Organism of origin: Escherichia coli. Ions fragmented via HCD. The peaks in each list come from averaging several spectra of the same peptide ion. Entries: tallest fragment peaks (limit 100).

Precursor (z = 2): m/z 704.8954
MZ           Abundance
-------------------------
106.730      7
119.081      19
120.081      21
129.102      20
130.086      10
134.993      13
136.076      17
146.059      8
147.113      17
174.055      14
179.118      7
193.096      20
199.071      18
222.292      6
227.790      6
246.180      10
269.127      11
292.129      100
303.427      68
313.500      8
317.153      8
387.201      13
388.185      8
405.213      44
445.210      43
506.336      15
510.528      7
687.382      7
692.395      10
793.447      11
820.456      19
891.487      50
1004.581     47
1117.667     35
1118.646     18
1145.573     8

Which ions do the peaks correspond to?
147.113 -> y1 | 246.180 -> y2 | 506.336 -> y4 | 692.395 -> y6 | 820.456 -> y7 | 891.487 -> y8 | 1004.581 -> y9 | 1117.667 -> y10 | 292.129 -> b2 | 405.213 -> b3 | 129.102 -> y1-H2O | 130.086 -> y1-NH3 | 387.201 -> b3-H2O | 1145.573 -> b10-H2O | 120.081 -> F immonium

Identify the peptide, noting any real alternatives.
TW[Trp->Kynurenin]LLAQADFLVK
Confidence in the match: 0.99

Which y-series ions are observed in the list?
y1, y2, y4, y6, y7, y8, y9 and y10.

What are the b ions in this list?
b2 and b3.

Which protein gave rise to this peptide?
Protein HemX (hemX, P09127), residues 132 to 143.